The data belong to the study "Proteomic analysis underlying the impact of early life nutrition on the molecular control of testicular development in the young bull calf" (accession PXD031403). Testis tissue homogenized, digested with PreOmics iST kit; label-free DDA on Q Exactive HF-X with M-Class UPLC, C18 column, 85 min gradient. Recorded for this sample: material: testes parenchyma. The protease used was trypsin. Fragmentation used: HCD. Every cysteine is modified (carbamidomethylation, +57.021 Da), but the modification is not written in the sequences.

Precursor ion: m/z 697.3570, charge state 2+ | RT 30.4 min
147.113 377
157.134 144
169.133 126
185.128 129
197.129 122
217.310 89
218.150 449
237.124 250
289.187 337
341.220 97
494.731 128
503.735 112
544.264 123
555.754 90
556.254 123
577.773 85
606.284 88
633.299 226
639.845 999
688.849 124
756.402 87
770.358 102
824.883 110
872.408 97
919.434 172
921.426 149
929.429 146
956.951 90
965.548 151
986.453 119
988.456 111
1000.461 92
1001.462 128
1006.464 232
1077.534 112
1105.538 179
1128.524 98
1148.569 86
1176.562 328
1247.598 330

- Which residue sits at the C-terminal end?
  The residue is lysine (K).

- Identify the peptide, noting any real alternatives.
  DVRQQYESVAAK (confident)

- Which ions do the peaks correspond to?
  y1: 147.113
y2: 218.150
y3: 289.187
y11^2: 639.845
b7: 919.434
b8: 1006.464
b8^2: 503.735
b9: 1105.538
b10: 1176.562
b11: 1247.598
b8-H2O: 988.456
b8-H2O^2: 494.731
b9-H2O^2: 544.264
a9: 1077.534
a10: 1148.569
parent-NH3^2: 688.849

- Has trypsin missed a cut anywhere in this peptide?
  The number of missed sites is 1: after R3.

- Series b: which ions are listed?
  b7, b8, b9, b10 and b11.

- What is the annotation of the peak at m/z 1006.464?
  m/z 1006.464, ion b8, the first 8 residues (DVRQQYES), charge 1+.

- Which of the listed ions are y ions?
  y1, y2, y3 and y11.